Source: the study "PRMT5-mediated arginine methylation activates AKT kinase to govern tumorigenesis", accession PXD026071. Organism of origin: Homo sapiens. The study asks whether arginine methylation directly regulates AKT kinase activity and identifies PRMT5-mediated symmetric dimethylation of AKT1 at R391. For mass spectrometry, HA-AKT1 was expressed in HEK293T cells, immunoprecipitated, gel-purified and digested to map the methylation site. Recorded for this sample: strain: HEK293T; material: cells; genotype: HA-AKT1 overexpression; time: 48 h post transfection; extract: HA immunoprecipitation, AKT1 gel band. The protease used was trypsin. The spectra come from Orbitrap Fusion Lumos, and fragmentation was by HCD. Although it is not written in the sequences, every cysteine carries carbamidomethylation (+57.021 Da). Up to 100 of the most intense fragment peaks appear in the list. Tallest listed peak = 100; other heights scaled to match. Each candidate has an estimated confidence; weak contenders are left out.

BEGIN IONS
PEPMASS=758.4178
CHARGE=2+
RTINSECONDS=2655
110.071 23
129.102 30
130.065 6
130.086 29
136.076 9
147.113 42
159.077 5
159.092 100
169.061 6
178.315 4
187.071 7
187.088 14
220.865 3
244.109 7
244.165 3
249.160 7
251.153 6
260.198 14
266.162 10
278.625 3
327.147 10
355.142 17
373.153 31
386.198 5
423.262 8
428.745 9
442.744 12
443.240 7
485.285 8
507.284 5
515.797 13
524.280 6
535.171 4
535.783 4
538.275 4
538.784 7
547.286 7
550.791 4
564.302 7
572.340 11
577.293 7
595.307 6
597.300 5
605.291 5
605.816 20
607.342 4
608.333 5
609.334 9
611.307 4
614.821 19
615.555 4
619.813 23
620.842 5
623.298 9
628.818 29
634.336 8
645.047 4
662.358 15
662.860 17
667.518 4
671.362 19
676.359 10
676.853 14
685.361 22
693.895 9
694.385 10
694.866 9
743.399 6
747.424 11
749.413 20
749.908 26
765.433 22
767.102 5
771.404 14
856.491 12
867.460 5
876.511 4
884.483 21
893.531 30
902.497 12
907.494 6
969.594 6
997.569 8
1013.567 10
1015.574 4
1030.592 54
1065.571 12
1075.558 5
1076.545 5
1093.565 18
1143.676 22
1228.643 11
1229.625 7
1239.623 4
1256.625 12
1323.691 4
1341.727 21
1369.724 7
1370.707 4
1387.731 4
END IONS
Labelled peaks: 110.071 (immonium H), 129.102 (y1-H2O), 130.086 (y1-NH3), 136.076 (immonium Y), 147.113 (y1), 159.077 (a2), 159.092 (immonium W), 169.061 (b2-H2O), 187.071 (b2), 244.109 (internal GW), 251.153 (internal LH), 260.198 (y2), 266.162 (internal HK), 355.142 (b3-H2O), 373.153 (b3), 423.262 (y3), 507.284 (y8-NH3++), 515.797 (y8++), 538.275 (b9-H2O++), 547.286 (b9++), 572.340 (y9++), 595.307 (a5), 605.291 (b5-H2O), 609.334 (y5), 619.813 (b10-H2O++), 623.298 (b5), 628.818 (b10++), 676.359 (b11-H2O++), 676.853 (b11-NH3++), 685.361 (b11++), 693.895 (y11++), 747.424 (y6-H2O), 749.413 (p-H2O++), 749.908 (p-NH3++), 765.433 (y6), 876.511 (y7-NH3), 893.531 (y7), 907.494 (b7), 1013.567 (y8-NH3), 1030.592 (y8), 1065.571 (a9), 1075.558 (b9-H2O), 1076.545 (b9-NH3), 1093.565 (b9), 1143.676 (y9), 1239.623 (b10-NH3), 1256.625 (b10), 1341.727 (a11), 1369.724 (b11)
Assignment: EGWLHKRGEYIK
Confidence: high, 90%
Formula: C70H106N20O18
Calculated mass: 1514.7994 Da
Mass error: +14.3 ppm
Explained intensity: 67%
Neutral mass: 1514.821 Da
Residues the ladder does not order: G8-E9